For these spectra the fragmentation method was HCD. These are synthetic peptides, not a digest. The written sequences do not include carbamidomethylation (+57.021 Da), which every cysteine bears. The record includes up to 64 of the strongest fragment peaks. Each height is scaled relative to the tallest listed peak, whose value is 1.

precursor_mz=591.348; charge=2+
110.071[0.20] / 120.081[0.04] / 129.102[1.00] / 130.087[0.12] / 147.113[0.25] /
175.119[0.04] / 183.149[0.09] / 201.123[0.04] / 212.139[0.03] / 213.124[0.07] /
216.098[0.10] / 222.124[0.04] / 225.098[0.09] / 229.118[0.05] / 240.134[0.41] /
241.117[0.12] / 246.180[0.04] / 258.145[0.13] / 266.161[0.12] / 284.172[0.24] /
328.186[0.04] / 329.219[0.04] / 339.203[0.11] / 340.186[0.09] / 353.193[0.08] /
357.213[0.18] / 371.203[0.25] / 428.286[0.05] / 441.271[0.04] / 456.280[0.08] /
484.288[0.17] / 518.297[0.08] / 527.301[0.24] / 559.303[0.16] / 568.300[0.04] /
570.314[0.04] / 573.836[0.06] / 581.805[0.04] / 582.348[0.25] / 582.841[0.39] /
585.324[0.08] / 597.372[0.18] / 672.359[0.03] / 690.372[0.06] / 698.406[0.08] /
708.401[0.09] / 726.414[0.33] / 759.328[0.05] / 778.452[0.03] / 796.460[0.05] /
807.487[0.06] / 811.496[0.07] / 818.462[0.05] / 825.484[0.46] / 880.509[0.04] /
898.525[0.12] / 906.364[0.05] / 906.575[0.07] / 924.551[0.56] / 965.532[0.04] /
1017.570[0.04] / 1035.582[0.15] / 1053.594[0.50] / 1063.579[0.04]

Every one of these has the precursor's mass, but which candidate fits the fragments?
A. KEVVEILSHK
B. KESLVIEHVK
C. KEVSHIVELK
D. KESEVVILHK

Option A.

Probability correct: 99%
Ion assignments:
147.113,y1 +K
284.172,y2 +H
371.203,y3 +S
484.288,y4 +L
597.372,y5 +I
726.414,y6 +E
825.484,y7 +V
924.551,y8 +V
1053.594,y9 +E
527.301,y9²⁺
258.145,b2 +KE
357.213,b3 +V
456.280,b4 +V
585.324,b5 +E
698.406,b6 +I
811.496,b7 +L
898.525,b8 +S
1035.582,b9 +H
518.297,b9²⁺
129.102,y1-H2O
130.087,y1-NH3
266.161,y2-H2O
353.193,y3-H2O
708.401,y6-H2O
240.134,b2-H2O
241.117,b2-NH3
339.203,b3-H2O
340.186,b3-NH3
568.300,b5-NH3
880.509,b8-H2O
1017.570,b9-H2O
329.219,a3
428.286,a4
582.348,p-H2O²⁺
201.123,LS internal
225.098,SH internal
229.118,EV internal
328.186,EVV internal
441.271,VVEI internal
110.071,imm H